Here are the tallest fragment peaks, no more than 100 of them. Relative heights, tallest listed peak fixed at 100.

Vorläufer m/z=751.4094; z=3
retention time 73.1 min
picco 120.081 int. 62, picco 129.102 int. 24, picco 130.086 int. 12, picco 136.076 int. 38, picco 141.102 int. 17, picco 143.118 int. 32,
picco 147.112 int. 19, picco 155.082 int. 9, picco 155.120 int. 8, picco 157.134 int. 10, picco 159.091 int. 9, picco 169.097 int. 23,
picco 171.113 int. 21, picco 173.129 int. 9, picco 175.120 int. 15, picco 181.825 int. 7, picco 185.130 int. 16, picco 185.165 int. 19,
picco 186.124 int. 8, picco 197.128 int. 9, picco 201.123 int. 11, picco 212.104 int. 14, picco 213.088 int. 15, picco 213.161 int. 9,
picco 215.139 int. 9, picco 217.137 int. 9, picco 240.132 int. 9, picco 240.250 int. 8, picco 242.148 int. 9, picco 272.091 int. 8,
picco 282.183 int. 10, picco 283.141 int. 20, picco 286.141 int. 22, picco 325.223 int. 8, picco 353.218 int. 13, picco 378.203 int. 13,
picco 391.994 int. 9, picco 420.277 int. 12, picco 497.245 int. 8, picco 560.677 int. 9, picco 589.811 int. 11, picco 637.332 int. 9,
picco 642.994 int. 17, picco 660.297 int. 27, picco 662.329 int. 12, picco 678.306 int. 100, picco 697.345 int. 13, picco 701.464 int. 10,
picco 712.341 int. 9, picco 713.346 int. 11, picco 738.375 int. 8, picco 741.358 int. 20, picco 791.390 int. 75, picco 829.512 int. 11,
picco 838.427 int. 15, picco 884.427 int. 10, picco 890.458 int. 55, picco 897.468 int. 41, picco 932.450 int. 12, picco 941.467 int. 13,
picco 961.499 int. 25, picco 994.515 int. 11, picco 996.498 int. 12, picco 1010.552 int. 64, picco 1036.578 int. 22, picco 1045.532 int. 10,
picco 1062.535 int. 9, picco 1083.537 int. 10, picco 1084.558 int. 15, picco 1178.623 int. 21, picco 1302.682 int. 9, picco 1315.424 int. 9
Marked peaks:
- 147.112: y_1
- 378.203: y_4
- 678.306: y_7
- 791.390: y_8
- 890.458: y_9
- 961.499: y_10
- 185.130: b_2
- 242.148: b_3
- 713.346: b_7
- 897.468: b_9
- 1010.552: b_10
- 129.102: y_1-H2O
- 130.086: y_1-NH3
- 186.124: y_2-H2O
- 660.297: y_7-H2O
- 157.134: a_2
- 282.183: internal-ALP
- 286.141: internal-GVE
- 353.218: internal-ALPA
Interpretation: ALGVEQDLALPAIAVIGDQSSGK
Confidence: high
Modifications: none; Formula: C98H166N26O34; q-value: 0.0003

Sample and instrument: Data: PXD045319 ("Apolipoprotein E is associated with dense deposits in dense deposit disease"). Species sampled: Homo sapiens. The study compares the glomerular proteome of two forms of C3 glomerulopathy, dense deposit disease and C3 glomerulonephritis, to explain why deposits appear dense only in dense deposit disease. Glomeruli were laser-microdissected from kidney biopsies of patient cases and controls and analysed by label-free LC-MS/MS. Digested with trypsin.